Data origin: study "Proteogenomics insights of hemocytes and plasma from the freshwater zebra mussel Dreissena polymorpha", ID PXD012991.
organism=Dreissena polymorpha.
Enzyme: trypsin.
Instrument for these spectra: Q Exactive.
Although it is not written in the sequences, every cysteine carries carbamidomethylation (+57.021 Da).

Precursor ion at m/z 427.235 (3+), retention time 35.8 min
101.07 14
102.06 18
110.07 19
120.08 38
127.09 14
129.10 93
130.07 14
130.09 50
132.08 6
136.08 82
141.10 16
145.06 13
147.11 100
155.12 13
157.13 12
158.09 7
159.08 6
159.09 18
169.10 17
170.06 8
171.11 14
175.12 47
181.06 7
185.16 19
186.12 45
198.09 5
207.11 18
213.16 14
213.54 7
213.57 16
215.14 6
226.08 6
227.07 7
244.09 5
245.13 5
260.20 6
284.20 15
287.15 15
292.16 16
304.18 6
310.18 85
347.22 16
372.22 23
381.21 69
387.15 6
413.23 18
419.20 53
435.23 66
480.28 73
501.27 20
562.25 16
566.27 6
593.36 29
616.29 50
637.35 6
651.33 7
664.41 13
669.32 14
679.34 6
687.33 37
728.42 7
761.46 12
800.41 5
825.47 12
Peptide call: KTAAEDALVAYK, probability 0.99
Formula: C57H94N14O19
Calculated monoisotopic mass: 1278.6820 Da
Matched intensity: 57%
Backbone bonds with an ion: 8 of 11
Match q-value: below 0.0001
Source protein: 14-3-3 protein epsilon (DPMN_015430, A0A9D4NB14)
Precursor neutral mass: 1278.683 Da
Stretches of unproven order: K1-A4
Fragment matches:
101.07 14 ?
102.06 18 Imm-E
110.07 19 ?
120.08 38 ?
127.09 14 ?
129.10 93 y1-H2O
130.07 14 ?
130.09 50 y1-NH3
132.08 6 ?
136.08 82 Imm-Y
141.10 16 ?
145.06 13 ?
147.11 100 y1
155.12 13 ?
157.13 12 ?
158.09 7 ?
159.08 6 ?
159.09 18 ?
169.10 17 ?
170.06 8 ?
171.11 14 internal VA
175.12 47 ?
181.06 7 ?
185.16 19 internal LV-CO
186.12 45 ?
198.09 5 ?
207.11 18 ?
213.16 14 internal LV
213.54 7 ?
213.57 16 ?
215.14 6 ?
226.08 6 ?
227.07 7 ?
244.09 5 ?
245.13 5 ?
260.20 6 ?
284.20 15 internal ALV
287.15 15 ?
292.16 16 y2-H2O
304.18 6 ?
310.18 85 y2
347.22 16 ?
372.22 23 b4
381.21 69 y3
387.15 6 internal AAED
413.23 18 ?
419.20 53 ?
435.23 66 ?
480.28 73 y4
501.27 20 b5
562.25 16 ?
566.27 6 ?
593.36 29 y5
616.29 50 b6
637.35 6 ?
651.33 7 ?
664.41 13 y6
669.32 14 b7-H2O
679.34 6 ?
687.33 37 b7
728.42 7 ?
761.46 12 ?
800.41 5 b8
825.47 12 ?